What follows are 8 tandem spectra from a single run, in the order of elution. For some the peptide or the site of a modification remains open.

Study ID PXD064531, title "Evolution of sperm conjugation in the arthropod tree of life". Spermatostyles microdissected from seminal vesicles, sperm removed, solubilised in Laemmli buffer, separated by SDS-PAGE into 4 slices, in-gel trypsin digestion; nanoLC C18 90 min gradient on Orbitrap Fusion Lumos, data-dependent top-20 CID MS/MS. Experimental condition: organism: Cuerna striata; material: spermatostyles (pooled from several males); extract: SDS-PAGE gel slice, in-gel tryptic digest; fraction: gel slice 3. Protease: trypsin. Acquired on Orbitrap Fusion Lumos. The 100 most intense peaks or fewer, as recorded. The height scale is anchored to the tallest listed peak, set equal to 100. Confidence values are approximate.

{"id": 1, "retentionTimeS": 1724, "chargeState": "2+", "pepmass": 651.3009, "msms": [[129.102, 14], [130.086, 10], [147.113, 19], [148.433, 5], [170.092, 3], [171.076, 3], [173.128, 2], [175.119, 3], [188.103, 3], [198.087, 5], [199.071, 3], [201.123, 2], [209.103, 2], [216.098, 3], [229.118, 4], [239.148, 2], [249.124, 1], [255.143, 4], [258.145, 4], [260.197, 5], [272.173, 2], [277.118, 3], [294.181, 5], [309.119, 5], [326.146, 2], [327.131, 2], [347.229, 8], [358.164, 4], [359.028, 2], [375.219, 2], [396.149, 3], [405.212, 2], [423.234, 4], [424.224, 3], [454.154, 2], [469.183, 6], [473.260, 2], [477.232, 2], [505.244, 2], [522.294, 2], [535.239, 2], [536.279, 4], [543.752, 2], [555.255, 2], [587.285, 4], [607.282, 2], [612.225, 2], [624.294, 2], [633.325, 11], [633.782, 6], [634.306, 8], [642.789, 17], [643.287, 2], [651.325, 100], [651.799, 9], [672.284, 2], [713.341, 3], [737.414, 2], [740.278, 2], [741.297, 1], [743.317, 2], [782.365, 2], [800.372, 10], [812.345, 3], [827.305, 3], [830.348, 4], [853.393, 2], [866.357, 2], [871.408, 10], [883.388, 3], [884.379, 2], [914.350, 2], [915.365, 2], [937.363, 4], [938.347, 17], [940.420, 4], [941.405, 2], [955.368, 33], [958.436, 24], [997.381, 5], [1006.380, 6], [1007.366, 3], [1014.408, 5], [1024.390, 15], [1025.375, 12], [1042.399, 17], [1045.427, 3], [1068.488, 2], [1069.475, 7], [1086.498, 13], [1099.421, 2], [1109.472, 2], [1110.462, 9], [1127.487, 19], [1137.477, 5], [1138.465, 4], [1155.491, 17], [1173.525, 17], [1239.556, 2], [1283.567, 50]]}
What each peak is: 147.113 = y1 +K; 260.197 = y2 +L; 347.229 = y3 +S; 713.341 = y7; 800.372 = y8 +S; 871.408 = y9 +A; 958.436 = y10 +S; 1086.498 = y11 +Q; 543.752 = y11²⁺; 1173.525 = y12 +S; 216.098 = b2 +QS; 955.368 = b10; 1042.399 = b11 +S; 1155.491 = b12 +L; 129.102 = y1-H2O; 130.086 = y1-NH3; 782.365 = y8-H2O; 853.393 = y9-H2O; 940.420 = y10-H2O; 941.405 = y10-NH3; 1068.488 = y11-H2O; 1069.475 = y11-NH3; 535.239 = y11-NH3²⁺; 198.087 = b2-H2O; 199.071 = b2-NH3; 326.146 = b3-H2O; 327.131 = b3-NH3; 937.363 = b10-H2O; 938.347 = b10-NH3; 1024.390 = b11-H2O; 1025.375 = b11-NH3; 1137.477 = b12-H2O; 1138.465 = b12-NH3; 188.103 = a2; 1014.408 = a11; 1127.487 = a12; 642.789 = p-NH3²⁺; 173.128 = int. SL-CO; 201.123 = int. SL; 643.287 = p-NH3²⁺ iso1
What it could be:
* QSQSASGTADSLK + a sodium ion in place of a proton (+21.982 Da) (site open), probability 90%
Measured neutral mass: 1300.587 Da

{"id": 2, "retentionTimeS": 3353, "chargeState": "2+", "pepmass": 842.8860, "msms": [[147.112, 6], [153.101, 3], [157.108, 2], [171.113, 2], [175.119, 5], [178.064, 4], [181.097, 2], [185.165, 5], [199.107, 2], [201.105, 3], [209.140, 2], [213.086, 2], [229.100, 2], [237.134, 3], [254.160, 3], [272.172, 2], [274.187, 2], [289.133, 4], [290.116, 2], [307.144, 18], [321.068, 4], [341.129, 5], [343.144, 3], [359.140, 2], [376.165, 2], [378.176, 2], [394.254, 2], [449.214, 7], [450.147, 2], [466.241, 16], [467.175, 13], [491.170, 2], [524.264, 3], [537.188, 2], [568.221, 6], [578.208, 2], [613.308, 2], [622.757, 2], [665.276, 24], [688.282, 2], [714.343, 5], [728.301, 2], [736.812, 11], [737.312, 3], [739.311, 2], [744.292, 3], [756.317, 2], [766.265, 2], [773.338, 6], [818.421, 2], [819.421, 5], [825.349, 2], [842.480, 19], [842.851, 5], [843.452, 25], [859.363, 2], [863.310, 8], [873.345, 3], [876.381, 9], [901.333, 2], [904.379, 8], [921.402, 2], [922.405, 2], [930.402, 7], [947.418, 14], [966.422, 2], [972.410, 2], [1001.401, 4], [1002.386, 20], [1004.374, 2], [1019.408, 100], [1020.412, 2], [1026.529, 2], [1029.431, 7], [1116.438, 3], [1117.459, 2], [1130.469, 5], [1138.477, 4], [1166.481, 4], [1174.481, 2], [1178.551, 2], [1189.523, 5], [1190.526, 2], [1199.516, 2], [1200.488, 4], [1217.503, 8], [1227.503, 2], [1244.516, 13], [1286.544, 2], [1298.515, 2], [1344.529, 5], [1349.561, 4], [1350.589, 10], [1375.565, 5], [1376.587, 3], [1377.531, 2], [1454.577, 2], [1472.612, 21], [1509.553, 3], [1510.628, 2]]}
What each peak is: 147.112 = y1 +K; 307.144 = y2 +C[+57.0215]; 378.176 = y3 +A; 744.292 = y7; 873.345 = y8 +E; 972.410 = y9 +V; 1029.431 = y10 +G; 1130.469 = y11 +T; 1244.516 = y12 +N; 622.757 = y12²⁺; 1375.565 = y13 +M; 688.282 = y13²⁺; 1472.612 = y14 +P; 736.812 = y14²⁺; 289.133 = y2-H2O; 290.116 = y2-NH3; 1227.503 = y12-NH3; 1454.577 = y14-H2O; 728.301 = y14-NH3²⁺; 1189.523 = b12-NH3; 185.165 = a2; 343.144 = int. PMN; 737.312 = y14²⁺ iso1; 1190.526 = b12-NH3 iso1
What it could be:
* VLPMNTGVEGGETAC[+57.0215]K with a sodium ion in place of a proton (+21.982 Da) (unlocalised), probability 90%
Measured neutral mass: 1683.757 Da

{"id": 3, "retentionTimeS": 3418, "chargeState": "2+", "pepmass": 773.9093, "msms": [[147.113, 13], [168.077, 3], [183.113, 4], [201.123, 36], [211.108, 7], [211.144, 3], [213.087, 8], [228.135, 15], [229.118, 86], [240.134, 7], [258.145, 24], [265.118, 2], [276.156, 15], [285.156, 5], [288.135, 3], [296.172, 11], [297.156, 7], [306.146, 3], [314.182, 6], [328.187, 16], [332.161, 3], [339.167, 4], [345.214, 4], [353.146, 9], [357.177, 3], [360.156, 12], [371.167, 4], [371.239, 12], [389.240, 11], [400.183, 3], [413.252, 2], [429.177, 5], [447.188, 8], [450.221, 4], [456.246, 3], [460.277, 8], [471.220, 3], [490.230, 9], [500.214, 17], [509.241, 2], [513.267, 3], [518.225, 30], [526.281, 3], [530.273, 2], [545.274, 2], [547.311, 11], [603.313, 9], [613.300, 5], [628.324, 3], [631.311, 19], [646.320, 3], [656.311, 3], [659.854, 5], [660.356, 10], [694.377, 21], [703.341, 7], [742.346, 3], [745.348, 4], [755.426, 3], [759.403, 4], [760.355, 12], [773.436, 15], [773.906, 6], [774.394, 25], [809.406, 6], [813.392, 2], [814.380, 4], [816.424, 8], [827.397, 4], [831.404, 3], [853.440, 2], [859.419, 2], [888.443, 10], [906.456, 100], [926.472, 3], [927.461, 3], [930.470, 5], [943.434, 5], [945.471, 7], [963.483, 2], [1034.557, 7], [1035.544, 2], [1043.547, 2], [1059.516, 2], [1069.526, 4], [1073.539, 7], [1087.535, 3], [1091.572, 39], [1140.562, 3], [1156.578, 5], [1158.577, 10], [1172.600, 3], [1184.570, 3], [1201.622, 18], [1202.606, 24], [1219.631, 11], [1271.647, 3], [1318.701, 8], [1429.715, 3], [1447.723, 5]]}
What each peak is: 147.113 = y1 +K; 276.156 = y2 +E; 389.240 = y3 +I; 460.277 = y4 +A; 547.311 = y5 +S; 694.377 = y6 +F; 809.406 = y7 +D; 906.456 = y8 +P; 1034.557 = y9 +K; 1091.572 = y10 +G; 1219.631 = y11 +Q; 1318.701 = y12 +V; 659.854 = y12²⁺; 229.118 = b2 +VE; 328.187 = b3 +V; 456.246 = b4 +Q; 513.267 = b5 +G; 853.440 = b8 +KPD; 1087.535 = b10 +FS; 1158.577 = b11 +A; 258.145 = y2-H2O; 888.443 = y8-H2O; 1201.622 = y11-H2O; 1202.606 = y11-NH3; 211.108 = b2-H2O; 1069.526 = b10-H2O; 1140.562 = b11-H2O; 201.123 = a2; 773.906 = p²⁺; 213.087 = int. PD; 228.135 = int. VQ; 285.156 = int. VQG; 288.135 = int. FSA-H2O; 306.146 = int. FSA; 314.182 = int. QGK; 339.167 = int. EVQ-H2O; 357.177 = int. EVQ; 360.156 = int. PDF; 413.252 = int. VQGK; 447.188 = int. PDFS; 518.225 = int. PDFSA; 631.311 = int. PDFSAI
What it could be:
* VEVQGKPDFSAIEK, probability 75%
Measured neutral mass: 1545.804 Da

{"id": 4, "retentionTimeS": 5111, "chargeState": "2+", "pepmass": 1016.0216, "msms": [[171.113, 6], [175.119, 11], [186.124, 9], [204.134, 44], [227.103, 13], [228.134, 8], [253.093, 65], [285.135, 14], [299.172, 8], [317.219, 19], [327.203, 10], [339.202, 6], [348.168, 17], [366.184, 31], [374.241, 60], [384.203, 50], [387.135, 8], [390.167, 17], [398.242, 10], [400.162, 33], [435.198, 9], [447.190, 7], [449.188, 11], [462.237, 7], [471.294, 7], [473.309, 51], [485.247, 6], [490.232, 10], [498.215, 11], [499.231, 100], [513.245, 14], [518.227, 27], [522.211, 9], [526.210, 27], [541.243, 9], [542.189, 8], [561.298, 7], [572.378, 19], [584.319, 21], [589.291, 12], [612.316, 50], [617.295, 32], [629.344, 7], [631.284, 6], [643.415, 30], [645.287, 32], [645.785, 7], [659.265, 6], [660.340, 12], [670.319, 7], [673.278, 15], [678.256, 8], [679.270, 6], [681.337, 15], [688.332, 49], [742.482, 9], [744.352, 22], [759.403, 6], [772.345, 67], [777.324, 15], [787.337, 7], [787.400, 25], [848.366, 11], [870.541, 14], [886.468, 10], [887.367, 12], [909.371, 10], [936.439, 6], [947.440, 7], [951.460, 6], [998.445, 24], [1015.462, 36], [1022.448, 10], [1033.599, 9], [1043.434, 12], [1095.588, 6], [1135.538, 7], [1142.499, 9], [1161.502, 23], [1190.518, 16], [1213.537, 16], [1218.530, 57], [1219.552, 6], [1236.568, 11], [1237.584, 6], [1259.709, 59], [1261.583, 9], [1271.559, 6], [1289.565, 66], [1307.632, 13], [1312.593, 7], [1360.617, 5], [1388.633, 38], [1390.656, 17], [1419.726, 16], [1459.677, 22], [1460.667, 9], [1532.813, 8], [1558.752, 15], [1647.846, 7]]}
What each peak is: 204.134 = y2 +GK; 317.219 = y3 +L; 374.241 = y4 +G; 473.309 = y5 +V; 572.378 = y6 +V; 643.415 = y7 +A; 742.482 = y8 +V; 870.541 = y10 +GA; 1033.599 = y11 +Y; 1259.709 = y13 +PE; 1419.726 = y14 +C[+57.0215]; 1532.813 = y15 +L; 1647.846 = y16 +D; 384.203 = b3 +VFH; 499.231 = b4 +D; 612.316 = b5 +L; 772.345 = b6 +C[+57.0215]; 998.445 = b8 +PE; 1161.502 = b9 +Y; 1218.530 = b10 +G; 1289.565 = b11 +A; 645.287 = b11²⁺; 1388.633 = b12 +V; 1459.677 = b13 +A; 1558.752 = b14 +V; 186.124 = y2-H2O; 1271.559 = b11-H2O; 584.319 = a5; 744.352 = a6; 171.113 = int. AV; 227.103 = int. PE; 228.134 = int. GAV; 253.093 = int. HD; 285.135 = int. FH; 299.172 = int. GAVA; 327.203 = int. AVVG; 387.135 = int. C[+57.0215]PE; 390.167 = int. PEY; 400.162 = int. FHD; 447.190 = int. PEYG; 513.245 = int. FHDL; 518.227 = int. PEYGA; 526.210 = int. HDLC[+57.0215]; 617.295 = int. PEYGAV; 645.785 = b11²⁺ iso1
What it could be:
* VFHDLC[+57.0215]PEYGAVAVVGLGK, probability 99%
Elemental formula: C93H143N23O26S
Intensity explained: 67%
Measured neutral mass: 2030.029 Da

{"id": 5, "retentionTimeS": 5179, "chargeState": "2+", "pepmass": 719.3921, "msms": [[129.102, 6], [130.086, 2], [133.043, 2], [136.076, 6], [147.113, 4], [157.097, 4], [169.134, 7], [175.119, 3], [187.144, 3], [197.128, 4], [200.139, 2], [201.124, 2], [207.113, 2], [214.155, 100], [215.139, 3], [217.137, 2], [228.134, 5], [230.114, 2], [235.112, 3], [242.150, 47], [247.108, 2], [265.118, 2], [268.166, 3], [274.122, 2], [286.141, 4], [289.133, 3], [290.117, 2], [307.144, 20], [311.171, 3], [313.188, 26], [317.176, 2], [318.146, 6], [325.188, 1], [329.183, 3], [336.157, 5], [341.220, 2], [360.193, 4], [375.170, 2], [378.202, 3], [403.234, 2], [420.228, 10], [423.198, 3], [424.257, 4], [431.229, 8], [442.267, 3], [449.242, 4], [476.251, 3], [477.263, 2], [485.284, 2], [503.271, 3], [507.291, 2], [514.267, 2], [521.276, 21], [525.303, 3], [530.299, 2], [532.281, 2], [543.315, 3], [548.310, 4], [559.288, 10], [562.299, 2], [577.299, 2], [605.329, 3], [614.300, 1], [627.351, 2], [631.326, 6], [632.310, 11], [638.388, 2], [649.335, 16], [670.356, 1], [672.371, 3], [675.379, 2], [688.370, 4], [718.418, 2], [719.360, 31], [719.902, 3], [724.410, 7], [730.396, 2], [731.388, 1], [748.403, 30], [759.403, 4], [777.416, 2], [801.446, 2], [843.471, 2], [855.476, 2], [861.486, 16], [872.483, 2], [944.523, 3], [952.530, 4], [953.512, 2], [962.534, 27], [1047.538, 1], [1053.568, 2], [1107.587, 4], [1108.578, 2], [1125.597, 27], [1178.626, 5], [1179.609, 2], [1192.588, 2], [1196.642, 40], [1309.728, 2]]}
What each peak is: 147.113 = y1 +K; 307.144 = y2 +C[+57.0215]; 420.228 = y3 +L; 521.276 = y4 +T; 649.335 = y5 +Q; 748.403 = y6 +V; 861.486 = y7 +I; 962.534 = y8 +T; 1125.597 = y9 +Y; 1196.642 = y10 +A; 1309.728 = y11 +L; 242.150 = b2 +[+57.0215]-AL; 313.188 = b3 +A; 476.251 = b4 +Y; 577.299 = b5 +T; 129.102 = y1-H2O; 130.086 = y1-NH3; 289.133 = y2-H2O; 290.117 = y2-NH3; 503.271 = y4-H2O; 631.326 = y5-H2O; 632.310 = y5-NH3; 730.396 = y6-H2O; 843.471 = y7-H2O; 944.523 = y8-H2O; 1107.587 = y9-H2O; 1178.626 = y10-H2O; 1179.609 = y10-NH3; 559.288 = b5-H2O; 672.371 = b6-H2O; 214.155 = a2; 187.144 = int. TI-CO; 197.128 = int. TI-H2O; 200.139 = int. VQ-CO; 215.139 = int. TI; 228.134 = int. VQ; 230.114 = int. QT; 247.108 = int. YT-H2O; 265.118 = int. YT; 274.122 = int. LC[+57.0215]; 311.171 = int. VQT-H2O; 318.146 = int. AYT-H2O; 329.183 = int. VQT; 336.157 = int. AYT; 341.220 = int. IVQ; 360.193 = int. YTI-H2O; 375.170 = int. TLC[+57.0215]; 378.202 = int. YTI; 442.267 = int. TIVQ; 449.242 = int. LAYT; 133.043 = C(cam) immonium; 136.076 = Y immonium
What it could be:
* [+57.0215]-ALAYTIVQTLC[+57.0215]K, probability 80%
Measured neutral mass: 1436.770 Da

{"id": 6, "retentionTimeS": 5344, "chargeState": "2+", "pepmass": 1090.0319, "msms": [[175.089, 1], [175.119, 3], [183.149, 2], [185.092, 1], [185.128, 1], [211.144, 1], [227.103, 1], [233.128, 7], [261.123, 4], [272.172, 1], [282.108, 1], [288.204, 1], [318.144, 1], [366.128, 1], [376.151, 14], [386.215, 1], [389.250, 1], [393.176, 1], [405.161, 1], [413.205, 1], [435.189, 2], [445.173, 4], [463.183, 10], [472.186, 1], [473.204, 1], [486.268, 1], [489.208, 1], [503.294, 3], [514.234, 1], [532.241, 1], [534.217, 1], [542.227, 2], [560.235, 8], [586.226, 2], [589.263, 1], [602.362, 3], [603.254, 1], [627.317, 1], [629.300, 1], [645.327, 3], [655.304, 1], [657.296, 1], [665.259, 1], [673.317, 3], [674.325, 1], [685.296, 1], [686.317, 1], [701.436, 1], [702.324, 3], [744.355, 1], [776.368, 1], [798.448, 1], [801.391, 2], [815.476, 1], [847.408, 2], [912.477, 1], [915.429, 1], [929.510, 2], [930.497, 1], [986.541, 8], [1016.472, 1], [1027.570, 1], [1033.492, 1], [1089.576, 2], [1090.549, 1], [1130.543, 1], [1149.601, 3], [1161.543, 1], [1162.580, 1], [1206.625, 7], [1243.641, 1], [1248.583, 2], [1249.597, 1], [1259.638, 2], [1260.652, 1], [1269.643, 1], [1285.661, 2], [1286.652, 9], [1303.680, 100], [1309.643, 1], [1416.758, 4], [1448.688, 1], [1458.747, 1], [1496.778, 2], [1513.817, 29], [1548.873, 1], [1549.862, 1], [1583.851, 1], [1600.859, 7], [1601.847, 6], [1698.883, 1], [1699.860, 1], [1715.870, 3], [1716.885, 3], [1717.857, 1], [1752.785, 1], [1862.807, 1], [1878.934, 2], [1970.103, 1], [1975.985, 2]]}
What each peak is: 175.119 = y1 +R; 272.172 = y2 +P; 386.215 = y3 +N; 629.300 = y5 +QD; 776.368 = y6 +F; 847.408 = y7 +A; 1033.492 = y8 +W; 1161.543 = y9 +Q; 1248.583 = y10 +S; 1448.688 = y12 +SL; 1752.785 = y15 +SGC[+57.0215]; 185.128 = b2 +AI; 1016.472 = y8-NH3; 1862.807 = y16-H2O; 912.477 = b9-H2O; 1249.597 = y10 iso1
What it could be:
* AILQSGC[+57.0215]SLSQWAFQDNPR as its M+1 isotope, probability 90%
Elemental formula: C94H144N28O30S
Intensity explained: 6%
Measured neutral mass: 2178.049 Da (M+1 peak)

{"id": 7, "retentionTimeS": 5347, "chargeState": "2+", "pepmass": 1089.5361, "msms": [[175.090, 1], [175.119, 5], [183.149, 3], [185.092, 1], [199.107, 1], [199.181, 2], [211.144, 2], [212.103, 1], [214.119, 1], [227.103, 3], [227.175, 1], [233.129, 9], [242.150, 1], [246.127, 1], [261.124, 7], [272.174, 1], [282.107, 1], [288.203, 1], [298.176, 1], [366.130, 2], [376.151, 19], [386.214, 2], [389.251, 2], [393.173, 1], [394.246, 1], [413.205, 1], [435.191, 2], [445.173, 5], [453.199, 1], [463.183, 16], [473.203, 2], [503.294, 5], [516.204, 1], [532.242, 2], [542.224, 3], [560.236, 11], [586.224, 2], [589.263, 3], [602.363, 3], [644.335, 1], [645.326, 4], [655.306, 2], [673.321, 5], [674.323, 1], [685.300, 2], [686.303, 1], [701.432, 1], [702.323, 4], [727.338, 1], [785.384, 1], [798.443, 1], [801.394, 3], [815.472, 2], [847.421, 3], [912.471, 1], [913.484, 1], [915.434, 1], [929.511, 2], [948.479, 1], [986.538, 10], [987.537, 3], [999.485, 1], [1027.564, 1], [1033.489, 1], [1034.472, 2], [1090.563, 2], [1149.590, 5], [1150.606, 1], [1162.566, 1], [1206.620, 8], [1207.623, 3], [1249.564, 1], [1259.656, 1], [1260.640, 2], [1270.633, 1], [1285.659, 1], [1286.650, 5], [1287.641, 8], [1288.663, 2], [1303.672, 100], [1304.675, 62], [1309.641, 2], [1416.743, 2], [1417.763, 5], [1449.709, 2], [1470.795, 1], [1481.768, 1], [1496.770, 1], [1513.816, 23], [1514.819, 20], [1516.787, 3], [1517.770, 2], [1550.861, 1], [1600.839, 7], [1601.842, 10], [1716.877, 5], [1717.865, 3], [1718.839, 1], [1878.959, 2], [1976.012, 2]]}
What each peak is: 175.119 = y1 +R; 288.203 = y2 +L; 389.251 = y3 +T; 503.294 = y4 +N; 602.363 = y5 +V; 701.432 = y6 +V; 815.472 = y7 +N; 929.511 = y8 +N; 986.538 = y9 +G; 1149.590 = y10 +Y; 1206.620 = y11 +G; 1303.672 = y12 +P; 1416.743 = y13 +I; 1513.816 = y14 +P; 1600.839 = y15 +S; 1878.959 = y17 +YD; 1976.012 = y18 +P; 1249.564 = b12; 798.443 = y7-NH3; 1285.659 = y12-H2O; 1286.650 = y12-NH3; 1496.770 = y14-NH3; 175.090 = a2; 183.149 = int. PI-CO; 185.092 = int. SP; 211.144 = int. PI; 214.119 = int. NV; 233.129 = int. PY-CO; 261.124 = int. PY; 298.176 = int. SPI; 366.130 = int. YDS; 376.151 = int. PYD; 413.205 = int. DSPI; 463.183 = int. PYDS; 560.236 = int. PYDSP; 673.321 = int. PYDSPI; 674.323 = int. PYDSPI iso1; 987.537 = y9 iso1; 1207.623 = y11 iso1; 1304.675 = y12 iso1; 1514.819 = y14 iso1; 1601.842 = y15 iso1
What it could be:
* AMPYDSPIPGYGNNVVNTLR, probability 99%
Elemental formula: C96H148N26O30S
Intensity explained: 76%
Measured neutral mass: 2177.058 Da

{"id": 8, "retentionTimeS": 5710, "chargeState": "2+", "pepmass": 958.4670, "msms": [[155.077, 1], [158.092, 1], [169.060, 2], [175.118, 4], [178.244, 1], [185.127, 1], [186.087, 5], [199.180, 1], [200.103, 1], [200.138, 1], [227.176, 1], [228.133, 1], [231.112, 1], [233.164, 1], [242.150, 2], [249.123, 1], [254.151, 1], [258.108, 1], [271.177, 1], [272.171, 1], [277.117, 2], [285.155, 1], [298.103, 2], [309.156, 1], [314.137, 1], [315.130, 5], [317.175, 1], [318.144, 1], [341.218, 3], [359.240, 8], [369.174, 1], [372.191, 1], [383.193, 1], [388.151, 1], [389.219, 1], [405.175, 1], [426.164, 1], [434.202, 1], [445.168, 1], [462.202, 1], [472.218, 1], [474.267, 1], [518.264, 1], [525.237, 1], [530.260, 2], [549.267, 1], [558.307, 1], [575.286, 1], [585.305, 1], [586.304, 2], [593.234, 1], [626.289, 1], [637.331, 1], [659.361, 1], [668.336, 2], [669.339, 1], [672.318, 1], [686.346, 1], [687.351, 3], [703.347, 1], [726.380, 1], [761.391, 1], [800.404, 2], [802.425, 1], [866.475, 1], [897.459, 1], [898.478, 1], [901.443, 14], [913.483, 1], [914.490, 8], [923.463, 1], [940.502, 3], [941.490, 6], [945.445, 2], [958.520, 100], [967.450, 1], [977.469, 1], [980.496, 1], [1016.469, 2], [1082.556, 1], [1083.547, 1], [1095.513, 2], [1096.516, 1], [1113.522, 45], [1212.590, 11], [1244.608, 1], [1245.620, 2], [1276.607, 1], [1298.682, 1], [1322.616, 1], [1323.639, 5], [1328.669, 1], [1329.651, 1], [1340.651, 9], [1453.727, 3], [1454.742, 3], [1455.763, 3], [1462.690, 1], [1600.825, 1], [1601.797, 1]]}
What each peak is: 175.118 = y1 +R; 359.240 = y3 +AL; 474.267 = y4 +D; 637.331 = y5 +Y; 800.404 = y6 +Y; 901.443 = y7 +T; 1016.469 = y8 +D; 1113.522 = y9 +P; 1212.590 = y10 +V; 1340.651 = y11 +Q; 1453.727 = y12 +L; 1600.825 = y13 +F; 186.087 = b2 +GQ; 315.130 = b3 +E; 462.202 = b4 +F; 575.286 = b5 +L; 703.347 = b6 +Q; 271.177 = y2-NH3; 1095.513 = y9-H2O; 1322.616 = y11-H2O; 1323.639 = y11-NH3; 169.060 = b2-NH3; 298.103 = b3-NH3; 445.168 = b4-NH3; 158.092 = a2; 434.202 = a4; 185.127 = int. AL; 200.138 = int. QV-CO; 228.133 = int. QV; 242.150 = int. LQ; 249.123 = int. EF-CO; 258.108 = int. QE; 277.117 = int. EF; 314.137 = int. PDT; 341.218 = int. LQV; 389.219 = int. FLQ; 405.175 = int. QEF; 518.264 = int. QEFL; 1096.516 = y9-H2O iso1; 1454.742 = y12 iso1
What it could be:
* GQEFLQVPDTYYDALR as its M+1 isotope, probability 99%
Elemental formula: C87H127N21O28
Intensity explained: 46%
Measured neutral mass: 1914.919 Da (M+1 peak)